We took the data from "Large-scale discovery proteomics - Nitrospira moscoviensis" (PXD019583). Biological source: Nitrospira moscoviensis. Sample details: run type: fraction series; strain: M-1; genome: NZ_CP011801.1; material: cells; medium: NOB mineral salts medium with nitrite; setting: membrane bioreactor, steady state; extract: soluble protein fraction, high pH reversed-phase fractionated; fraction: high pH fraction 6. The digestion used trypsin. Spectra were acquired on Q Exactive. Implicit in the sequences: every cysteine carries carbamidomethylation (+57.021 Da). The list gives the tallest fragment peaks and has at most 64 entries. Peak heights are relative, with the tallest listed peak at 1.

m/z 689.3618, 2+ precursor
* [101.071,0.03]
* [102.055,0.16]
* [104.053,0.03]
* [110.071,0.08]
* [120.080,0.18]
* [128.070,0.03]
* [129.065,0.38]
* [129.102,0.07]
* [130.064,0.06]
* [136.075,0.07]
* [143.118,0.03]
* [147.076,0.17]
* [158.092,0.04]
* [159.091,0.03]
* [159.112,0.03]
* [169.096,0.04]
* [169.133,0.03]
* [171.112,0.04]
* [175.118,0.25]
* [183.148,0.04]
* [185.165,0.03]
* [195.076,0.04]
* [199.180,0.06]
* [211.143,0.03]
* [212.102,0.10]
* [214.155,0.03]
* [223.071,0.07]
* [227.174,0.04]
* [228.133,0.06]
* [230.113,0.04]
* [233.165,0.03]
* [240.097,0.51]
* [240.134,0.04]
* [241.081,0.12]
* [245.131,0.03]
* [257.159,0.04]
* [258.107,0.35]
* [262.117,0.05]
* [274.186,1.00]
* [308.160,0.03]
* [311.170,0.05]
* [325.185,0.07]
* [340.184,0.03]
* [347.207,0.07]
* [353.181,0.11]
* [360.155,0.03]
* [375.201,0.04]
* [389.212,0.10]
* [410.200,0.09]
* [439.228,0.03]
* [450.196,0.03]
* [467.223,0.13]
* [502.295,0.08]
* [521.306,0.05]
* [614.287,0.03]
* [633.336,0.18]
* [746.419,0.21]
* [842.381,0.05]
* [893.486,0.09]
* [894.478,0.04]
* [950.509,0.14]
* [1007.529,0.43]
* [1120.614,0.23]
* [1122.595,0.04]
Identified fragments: y1 (175.12), y2 (274.19), y3 (389.21), y4 (502.30), y5 (633.34), y6 (746.42), y7 (893.49), y8 (950.51), y9 (1007.53), y10 (1120.61), b2 (258.11), y1-NH3 (158.09), y2-NH3 (257.16), b2-H2O (240.10), b2-NH3 (241.08), b3-H2O (353.18), b4-H2O (410.20), b5-H2O (467.22), b6-H2O (614.29), a1 (102.06), a2 (230.11), int(LG-CO) (143.12), int(LG) (171.11), int(LGG) (228.13), int(LM) (245.13), int(GGF) (262.12), int(MLD) (360.16), int(LGGF) (375.20), imm. Q (101.07), imm. M (104.05), imm. F (120.08)
Candidate peptides:
- EQLGGFLMLDVR, 0.99
Modifications: none
Elemental formula: C61H100N16O18S
Precursor mass error: -2.3 ppm
Cleavages seen: 10 of 11
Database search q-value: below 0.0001
Protein's organism: Nitrospira moscoviensis
Precursor neutral mass: 1376.709 Da
Residues whose order the peaks leave open: E1-Q2